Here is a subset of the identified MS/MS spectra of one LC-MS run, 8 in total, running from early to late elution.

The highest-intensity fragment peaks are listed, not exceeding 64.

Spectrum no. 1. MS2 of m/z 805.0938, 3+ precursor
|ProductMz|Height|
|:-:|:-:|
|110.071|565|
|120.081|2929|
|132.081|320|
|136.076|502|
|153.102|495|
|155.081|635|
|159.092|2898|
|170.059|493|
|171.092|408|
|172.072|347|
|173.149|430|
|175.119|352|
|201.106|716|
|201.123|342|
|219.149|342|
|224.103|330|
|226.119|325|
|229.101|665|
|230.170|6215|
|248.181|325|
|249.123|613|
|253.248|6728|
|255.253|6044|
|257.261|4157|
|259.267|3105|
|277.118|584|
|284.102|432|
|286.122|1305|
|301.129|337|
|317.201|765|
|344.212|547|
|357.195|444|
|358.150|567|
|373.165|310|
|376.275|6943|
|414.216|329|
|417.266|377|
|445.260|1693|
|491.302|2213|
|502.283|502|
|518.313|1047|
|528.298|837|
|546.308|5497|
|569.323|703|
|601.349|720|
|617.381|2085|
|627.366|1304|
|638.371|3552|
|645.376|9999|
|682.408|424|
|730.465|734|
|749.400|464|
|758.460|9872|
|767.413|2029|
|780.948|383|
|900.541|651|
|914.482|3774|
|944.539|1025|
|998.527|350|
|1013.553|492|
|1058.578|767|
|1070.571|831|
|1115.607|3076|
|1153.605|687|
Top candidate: [TMT6plex]-SQTVIWNGPMGVFEFDK[TMT6plex] (prob. 0.99)
Modifications: a TMT 6/10/11-plex tag on the N-terminus and a TMT 6/10/11-plex tag on K17
Theoretical neutral mass: 2412.2553 Da
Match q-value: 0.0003
What each peak is: 120.081 [immonium F], 155.081 [GP internal], 159.092 [immonium W], 172.072 [NG internal], 201.106 [PM-CO internal], 201.123 [TV internal], 229.101 [PM internal], 230.170 [whole tag], 249.123 [FE-CO internal], 277.118 [FE internal], 286.122 [GPM internal], 301.129 [WN internal], 317.201 [b1], 358.150 [WNG internal], 376.275 [y1], 414.216 [IWN internal], 417.266 [a2], 445.260 [b2], 491.302 [y2], 518.313 [a3], 528.298 [b3-H2O], 546.308 [b3], 617.381 [a4], 627.366 [b4-H2O], 638.371 [y3], 645.376 [b4], 730.465 [a5], 749.400 [y4-H2O], 758.460 [b5], 767.413 [y4], 914.482 [y5], 944.539 [b6], 1013.553 [y6], 1058.578 [b7], 1070.571 [y7], 1115.607 [b8]

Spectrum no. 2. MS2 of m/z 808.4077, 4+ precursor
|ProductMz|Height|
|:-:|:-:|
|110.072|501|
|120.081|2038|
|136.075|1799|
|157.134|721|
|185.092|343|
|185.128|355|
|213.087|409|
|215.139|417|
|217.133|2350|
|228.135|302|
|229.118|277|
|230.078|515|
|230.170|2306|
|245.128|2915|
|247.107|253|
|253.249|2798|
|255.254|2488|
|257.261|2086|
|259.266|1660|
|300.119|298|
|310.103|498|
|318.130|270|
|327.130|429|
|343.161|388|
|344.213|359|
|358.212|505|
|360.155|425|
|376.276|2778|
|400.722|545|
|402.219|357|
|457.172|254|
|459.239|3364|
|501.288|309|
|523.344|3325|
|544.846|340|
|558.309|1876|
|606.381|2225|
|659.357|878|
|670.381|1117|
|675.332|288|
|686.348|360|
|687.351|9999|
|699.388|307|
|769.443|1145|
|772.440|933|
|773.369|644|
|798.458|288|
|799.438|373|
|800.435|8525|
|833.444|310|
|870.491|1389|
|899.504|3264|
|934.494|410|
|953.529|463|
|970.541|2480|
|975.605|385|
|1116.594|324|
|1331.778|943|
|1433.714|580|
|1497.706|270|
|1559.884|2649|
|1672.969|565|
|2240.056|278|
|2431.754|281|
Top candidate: [TMT6plex]-NDVELVAINDPFITTDYM[Oxidation]TYM[Oxidation]FK[TMT6plex] (prob. 0.99)
Modifications: a TMT 6/10/11-plex tag on the N-terminus, oxidation on M18, oxidation on M21 and a TMT 6/10/11-plex tag on K23
Theoretical neutral mass: 3229.5969 Da
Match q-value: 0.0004
What each peak is: 120.081 [immonium F], 136.075 [immonium Y], 157.134 [AI-CO internal], 185.092 [DP-CO internal], 185.128 [AI internal], 213.087 [DP internal], 215.139 [IT internal], 217.133 [PF-CO internal], 228.135 [IN internal], 229.118 [VE internal], 230.078 [ND internal], 230.170 [whole tag], 245.128 [PF internal], 300.119 [TTD-H2O internal], 318.130 [TTD internal], 327.130 [NDP internal], 343.161 [IND internal], 344.213 [b1], 358.212 [PFI internal], 360.155 [DPF internal], 376.276 [y1], 459.239 [b2], 523.344 [y2], 558.309 [b3], 606.381 [y3-CH4SO], 659.357 [a4], 670.381 [y3], 675.332 [PFITTD internal], 687.351 [b4], 769.443 [y4-CH4SO], 772.440 [a5], 800.435 [b5], 833.444 [y4], 870.491 [y5-CH4SO], 899.504 [b6], 934.494 [y5], 970.541 [b7], 1497.706 [y10-CH4SO]

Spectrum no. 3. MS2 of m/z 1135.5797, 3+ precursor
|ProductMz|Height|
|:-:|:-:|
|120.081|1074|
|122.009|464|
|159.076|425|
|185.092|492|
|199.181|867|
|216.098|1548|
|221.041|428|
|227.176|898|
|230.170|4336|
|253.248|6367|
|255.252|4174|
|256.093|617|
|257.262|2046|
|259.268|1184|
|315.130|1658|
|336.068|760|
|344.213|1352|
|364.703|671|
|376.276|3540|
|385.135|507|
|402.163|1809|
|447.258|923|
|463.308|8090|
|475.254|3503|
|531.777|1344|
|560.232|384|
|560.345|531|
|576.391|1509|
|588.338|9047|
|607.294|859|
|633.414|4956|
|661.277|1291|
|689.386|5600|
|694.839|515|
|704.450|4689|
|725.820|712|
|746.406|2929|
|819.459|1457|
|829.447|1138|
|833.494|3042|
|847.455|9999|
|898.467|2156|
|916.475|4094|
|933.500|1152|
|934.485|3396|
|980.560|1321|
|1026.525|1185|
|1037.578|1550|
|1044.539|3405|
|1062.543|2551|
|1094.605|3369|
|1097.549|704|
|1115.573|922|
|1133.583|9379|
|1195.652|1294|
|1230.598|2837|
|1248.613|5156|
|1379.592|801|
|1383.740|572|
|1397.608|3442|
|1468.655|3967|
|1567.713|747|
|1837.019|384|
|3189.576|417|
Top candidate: [+229.1629]-NMITGTSQADC[+45.9877]AVLIIDSTTGGFEAGISK[+229.1629] (prob. 0.90)
What each peak is: 120.081 [immonium F], 159.076 [TG internal], 199.181 [LI-CO internal], 216.098 [SQ internal], 221.041 [C[+45.9877]A internal], 227.176 [LI internal], 230.170 [whole tag], 315.130 [QAD internal], 336.068 [ADC[+45.9877] internal], 344.213 [b1], 376.276 [y1], 402.163 [SQAD internal], 447.258 [a2], 463.308 [y2], 475.254 [b2], 560.345 [a3], 576.391 [y3], 588.338 [b3], 633.414 [y4], 689.386 [b4], 704.450 [y5], 746.406 [b5], 819.459 [a6], 829.447 [b6-H2O], 833.494 [y6], 847.455 [b6], 916.475 [b7-H2O], 934.485 [b7], 980.560 [y7], 1037.578 [y8], 1044.539 [b8-H2O], 1062.543 [b8], 1094.605 [y9], 1115.573 [b9-H2O], 1133.583 [b9], 1195.652 [y10], 1230.598 [b10-H2O], 1248.613 [b10], 1379.592 [b11-H2O], 1383.740 [y12], 1397.608 [b11], 1468.655 [b12], 1567.713 [b13]

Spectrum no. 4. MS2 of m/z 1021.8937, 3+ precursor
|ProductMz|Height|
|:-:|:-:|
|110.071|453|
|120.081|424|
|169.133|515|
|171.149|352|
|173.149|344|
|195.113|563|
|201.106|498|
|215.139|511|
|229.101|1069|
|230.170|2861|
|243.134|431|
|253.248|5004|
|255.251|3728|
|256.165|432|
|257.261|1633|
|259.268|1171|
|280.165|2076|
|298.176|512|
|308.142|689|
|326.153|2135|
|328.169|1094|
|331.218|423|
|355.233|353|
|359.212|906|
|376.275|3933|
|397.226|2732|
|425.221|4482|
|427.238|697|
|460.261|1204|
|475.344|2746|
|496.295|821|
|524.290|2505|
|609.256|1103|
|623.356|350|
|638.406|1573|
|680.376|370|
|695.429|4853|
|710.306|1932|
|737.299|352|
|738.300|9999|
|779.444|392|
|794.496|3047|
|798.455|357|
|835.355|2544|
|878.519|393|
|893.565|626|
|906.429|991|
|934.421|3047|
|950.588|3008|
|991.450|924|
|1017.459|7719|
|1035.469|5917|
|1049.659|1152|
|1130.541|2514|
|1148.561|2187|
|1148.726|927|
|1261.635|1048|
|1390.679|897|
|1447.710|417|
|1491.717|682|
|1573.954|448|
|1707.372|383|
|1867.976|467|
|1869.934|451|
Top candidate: [+229.1629]-ETC[+45.9877]EPVTIIETPPMVVVGVVGYVK[+229.1629] (prob. 0.90)
What each peak is: 195.113 [PP internal], 201.106 [PM-CO internal], 215.139 [TI internal], 229.101 [PM internal], 230.170 [whole tag], 243.134 [IE internal], 256.165 [VVG internal], 280.165 [PVT-H2O internal], 298.176 [PVT internal], 326.153 [PPM internal], 328.169 [PMV internal], 331.218 [a1], 355.233 [VVVG internal], 359.212 [b1], 376.275 [y1], 425.221 [PPMV internal], 427.238 [PMVV internal], 460.261 [b2], 475.344 [y2], 524.290 [PPMVV internal], 609.256 [b3], 623.356 [PPMVVV internal], 638.406 [y3], 695.429 [y4], 710.306 [a4], 738.300 [b4], 794.496 [y5], 835.355 [b5], 893.565 [y6], 906.429 [a6], 934.421 [b6], 950.588 [y7], 1017.459 [b7-H2O], 1035.469 [b7], 1049.659 [y8], 1130.541 [b8-H2O], 1148.561 [b8], 1148.726 [y9], 1261.635 [b9], 1390.679 [b10], 1491.717 [b11]

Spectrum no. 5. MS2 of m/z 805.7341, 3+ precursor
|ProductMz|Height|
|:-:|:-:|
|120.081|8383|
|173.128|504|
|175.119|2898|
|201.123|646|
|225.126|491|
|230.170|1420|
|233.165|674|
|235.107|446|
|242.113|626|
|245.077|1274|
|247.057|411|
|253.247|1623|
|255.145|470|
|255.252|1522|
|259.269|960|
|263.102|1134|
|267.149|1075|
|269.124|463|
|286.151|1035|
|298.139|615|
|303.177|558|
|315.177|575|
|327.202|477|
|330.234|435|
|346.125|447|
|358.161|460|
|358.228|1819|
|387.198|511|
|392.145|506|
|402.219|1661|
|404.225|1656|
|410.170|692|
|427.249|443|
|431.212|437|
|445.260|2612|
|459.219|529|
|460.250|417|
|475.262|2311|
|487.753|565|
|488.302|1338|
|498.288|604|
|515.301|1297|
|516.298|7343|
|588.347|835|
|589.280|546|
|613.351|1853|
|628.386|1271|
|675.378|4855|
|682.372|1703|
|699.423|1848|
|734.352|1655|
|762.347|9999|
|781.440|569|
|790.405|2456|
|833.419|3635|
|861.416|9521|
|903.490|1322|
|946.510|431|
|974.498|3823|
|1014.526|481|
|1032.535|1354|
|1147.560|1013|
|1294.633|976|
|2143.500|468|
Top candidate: [+229.1629]-QSAPC[+45.9877]VLFFDELDSIATQR (prob. 0.90)
What each peak is: 120.081 [immonium F], 173.128 [SI-CO internal], 175.119 [y1], 201.123 [SI internal], 230.170 [whole tag], 235.107 [FD-CO internal], 245.077 [DE internal], 247.057 [PC[+45.9877] internal], 263.102 [FD internal], 286.151 [y2-NH3], 303.177 [y2], 330.234 [a1], 346.125 [PC[+45.9877]V internal], 358.161 [DEL internal], 358.228 [b1], 387.198 [y3-NH3], 392.145 [FDE internal], 404.225 [y3], 410.170 [FFD internal], 427.249 [b2-H2O], 445.260 [b2], 475.262 [y4], 488.302 [a3], 498.288 [b3-H2O], 516.298 [b3], 588.347 [y5], 613.351 [b4], 675.378 [y6], 734.352 [a5], 762.347 [b5], 790.405 [y7], 833.419 [a6], 861.416 [b6], 903.490 [y8], 946.510 [a7], 974.498 [b7], 1014.526 [y9-H2O], 1032.535 [y9], 1147.560 [y10], 1294.633 [y11]

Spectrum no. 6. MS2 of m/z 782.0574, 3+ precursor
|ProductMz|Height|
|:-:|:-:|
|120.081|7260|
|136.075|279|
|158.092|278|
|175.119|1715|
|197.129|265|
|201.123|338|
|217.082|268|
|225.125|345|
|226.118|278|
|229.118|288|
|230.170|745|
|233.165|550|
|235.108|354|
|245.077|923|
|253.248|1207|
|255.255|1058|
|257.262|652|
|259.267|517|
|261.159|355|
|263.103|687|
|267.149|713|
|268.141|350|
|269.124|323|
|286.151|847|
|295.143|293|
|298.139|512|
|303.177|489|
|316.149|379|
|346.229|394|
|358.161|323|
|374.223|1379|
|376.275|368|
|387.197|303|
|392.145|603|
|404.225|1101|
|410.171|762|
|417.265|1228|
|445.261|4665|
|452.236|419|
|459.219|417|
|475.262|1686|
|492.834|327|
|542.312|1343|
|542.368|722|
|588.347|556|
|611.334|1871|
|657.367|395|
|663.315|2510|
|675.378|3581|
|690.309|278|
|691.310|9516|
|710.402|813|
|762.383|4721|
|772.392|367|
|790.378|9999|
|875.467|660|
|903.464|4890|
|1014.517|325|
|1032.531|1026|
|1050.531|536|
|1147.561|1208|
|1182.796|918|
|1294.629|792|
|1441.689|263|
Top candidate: [+229.1629]-GSAPC[+45.9877]VLFFDELDSIATQR (prob. 0.90)
What each peak is: 120.081 [immonium F], 158.092 [y1-NH3], 175.119 [y1], 201.123 [SI internal], 217.082 [DE-CO internal], 229.118 [LD internal], 230.170 [whole tag], 233.165 [LF-CO internal], 235.108 [FD-CO internal], 245.077 [DE internal], 261.159 [LF internal], 263.103 [FD internal], 267.149 [FF-CO internal], 286.151 [y2-NH3], 295.143 [FF internal], 298.139 [LDS-H2O internal], 303.177 [y2], 316.149 [LDS internal], 346.229 [a2], 358.161 [DEL internal], 374.223 [b2], 387.197 [y3-NH3], 392.145 [FDE internal], 404.225 [y3], 410.171 [FFD internal], 417.265 [a3], 445.261 [b3], 475.262 [y4], 542.312 [b4], 588.347 [y5], 657.367 [y6-H2O], 663.315 [a5], 675.378 [y6], 691.310 [b5], 762.383 [a6], 772.392 [y7-H2O], 790.378 [b6], 875.467 [a7], 903.464 [b7], 1014.517 [y9-H2O], 1032.531 [y9], 1050.531 [b8], 1147.561 [y10], 1294.629 [y11]

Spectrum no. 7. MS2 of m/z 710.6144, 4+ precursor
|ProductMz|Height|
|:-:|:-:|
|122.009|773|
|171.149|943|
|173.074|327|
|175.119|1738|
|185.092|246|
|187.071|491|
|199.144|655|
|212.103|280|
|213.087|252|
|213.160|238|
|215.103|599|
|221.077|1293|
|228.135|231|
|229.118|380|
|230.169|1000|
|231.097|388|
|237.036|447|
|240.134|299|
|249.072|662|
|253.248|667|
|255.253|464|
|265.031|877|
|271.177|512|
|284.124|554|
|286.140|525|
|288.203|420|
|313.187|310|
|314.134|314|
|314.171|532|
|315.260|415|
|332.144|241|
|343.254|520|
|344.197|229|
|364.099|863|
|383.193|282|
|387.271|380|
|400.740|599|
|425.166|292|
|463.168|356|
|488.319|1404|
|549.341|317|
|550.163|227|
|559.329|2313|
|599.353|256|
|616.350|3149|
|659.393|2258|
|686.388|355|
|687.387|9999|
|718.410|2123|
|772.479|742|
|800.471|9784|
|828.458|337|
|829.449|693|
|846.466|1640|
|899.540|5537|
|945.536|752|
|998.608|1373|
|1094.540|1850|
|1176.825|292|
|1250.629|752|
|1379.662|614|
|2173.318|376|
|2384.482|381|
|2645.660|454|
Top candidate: [+229.1629]-ITDGALVVVDC[+45.9877]VEGVC[+45.9877]VQTETVLR (prob. 0.90)
What each peak is: 171.149 [VV-CO internal], 175.119 [y1], 187.071 [EG internal], 199.144 [VV internal], 213.087 [TE-H2O internal], 213.160 [LV internal], 215.103 [VD internal], 221.077 [C[+45.9877]V-CO internal], 228.135 [VQ internal], 229.118 [VE internal], 230.169 [whole tag], 231.097 [TE internal], 237.036 [DC[+45.9877]-CO internal], 249.072 [C[+45.9877]V internal], 265.031 [DC[+45.9877] internal], 271.177 [y2-NH3], 286.140 [VEG internal], 288.203 [y2], 314.134 [TET-H2O internal], 314.171 [VVD internal], 315.260 [a1], 332.144 [TET internal], 343.254 [b1], 364.099 [VDC[+45.9877] internal], 387.271 [y3], 463.168 [VVDC[+45.9877] internal], 488.319 [y4], 559.329 [b3], 599.353 [y5-H2O], 616.350 [b4], 659.393 [a5], 687.387 [b5], 718.410 [y6], 772.479 [a6], 800.471 [b6], 828.458 [y7-H2O], 829.449 [y7-NH3], 846.466 [y7], 899.540 [b7], 945.536 [y8], 998.608 [b8], 1094.540 [y9], 1250.629 [y11], 1379.662 [y12]

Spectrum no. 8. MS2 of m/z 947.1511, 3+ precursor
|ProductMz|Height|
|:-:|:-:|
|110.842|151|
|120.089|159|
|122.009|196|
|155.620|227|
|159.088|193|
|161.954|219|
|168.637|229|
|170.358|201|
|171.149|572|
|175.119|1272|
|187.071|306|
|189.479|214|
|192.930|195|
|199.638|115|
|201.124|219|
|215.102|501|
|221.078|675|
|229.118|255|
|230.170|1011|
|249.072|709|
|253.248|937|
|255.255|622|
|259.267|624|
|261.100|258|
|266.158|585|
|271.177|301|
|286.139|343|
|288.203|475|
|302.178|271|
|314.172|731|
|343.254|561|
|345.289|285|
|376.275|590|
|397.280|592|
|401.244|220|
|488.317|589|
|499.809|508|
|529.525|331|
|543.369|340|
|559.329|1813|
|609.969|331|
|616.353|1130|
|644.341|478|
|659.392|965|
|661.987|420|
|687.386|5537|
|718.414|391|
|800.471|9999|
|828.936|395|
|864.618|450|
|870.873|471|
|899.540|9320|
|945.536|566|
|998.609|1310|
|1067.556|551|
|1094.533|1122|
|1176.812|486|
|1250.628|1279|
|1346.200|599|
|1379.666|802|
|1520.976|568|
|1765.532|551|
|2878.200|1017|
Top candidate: [+229.1629]-ITDGALVVVDC[+45.9877]VEGVC[+45.9877]VQTETVLR (prob. 0.90)
What each peak is: 175.119 [y1], 187.071 [EG internal], 201.124 [TV internal], 215.102 [VD internal], 221.078 [C[+45.9877]V-CO internal], 229.118 [VE internal], 230.170 [whole tag], 249.072 [C[+45.9877]V internal], 271.177 [y2-NH3], 286.139 [VEG internal], 288.203 [y2], 314.172 [VVD internal], 343.254 [b1], 488.317 [y4], 559.329 [b3], 616.353 [b4], 659.392 [a5], 687.386 [b5], 718.414 [y6], 800.471 [b6], 899.540 [b7], 945.536 [y8], 998.609 [b8], 1094.533 [y9], 1250.628 [y11], 1379.666 [y12]

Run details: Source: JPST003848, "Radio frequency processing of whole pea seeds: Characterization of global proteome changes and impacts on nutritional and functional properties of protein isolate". Biological source: Lathyrus oleraceus subsp. oleraceus. Protease for the digest: trypsin. The peptides were measured on Q Exactive.